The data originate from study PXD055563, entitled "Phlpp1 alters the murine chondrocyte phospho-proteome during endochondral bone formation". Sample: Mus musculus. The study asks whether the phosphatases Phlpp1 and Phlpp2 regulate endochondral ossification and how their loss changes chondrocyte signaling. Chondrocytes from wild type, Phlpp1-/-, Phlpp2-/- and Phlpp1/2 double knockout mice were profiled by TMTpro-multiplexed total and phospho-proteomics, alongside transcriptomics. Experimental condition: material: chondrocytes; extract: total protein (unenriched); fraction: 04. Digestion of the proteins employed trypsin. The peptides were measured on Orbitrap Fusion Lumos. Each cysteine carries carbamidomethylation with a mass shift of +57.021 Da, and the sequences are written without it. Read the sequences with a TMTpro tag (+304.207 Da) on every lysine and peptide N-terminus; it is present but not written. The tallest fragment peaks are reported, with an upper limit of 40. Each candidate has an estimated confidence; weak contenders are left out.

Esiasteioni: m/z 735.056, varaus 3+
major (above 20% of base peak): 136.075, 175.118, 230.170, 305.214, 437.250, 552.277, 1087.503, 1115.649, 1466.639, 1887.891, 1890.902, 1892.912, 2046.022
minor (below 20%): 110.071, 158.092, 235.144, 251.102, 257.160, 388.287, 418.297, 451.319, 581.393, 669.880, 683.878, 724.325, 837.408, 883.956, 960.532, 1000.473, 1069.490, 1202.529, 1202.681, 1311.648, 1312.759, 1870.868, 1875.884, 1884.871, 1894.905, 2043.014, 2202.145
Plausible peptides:
* KTYDSYLGDDYVR (prob. 0.99)
Formula: C87[13C]14H153N19[15N]4O31 | Calculated monoisotopic mass: 2202.1454 Da | Share of listed intensity explained: 55% | Backbone bonds with an ion: 9 of 12 | From protein: Serotransferrin (TF, Q29443) | Protein's organism: Bos taurus | Precursor neutral mass: 2202.146 Da
Explained peaks: 136.075 (imm(Y)), 158.092 (y1-NH3), 175.118 (y1), 251.102 (int(SY)), 257.160 (y2-NH3), 305.214 (tag ion), 437.250 (y3), 552.277 (y4), 683.878 (b6(2+)), 724.325 (y6), 837.408 (y7), 883.956 (b10(2+)), 1000.473 (y8), 1069.490 (y9-H2O), 1087.503 (y9), 1202.529 (y10), 1466.639 (y12)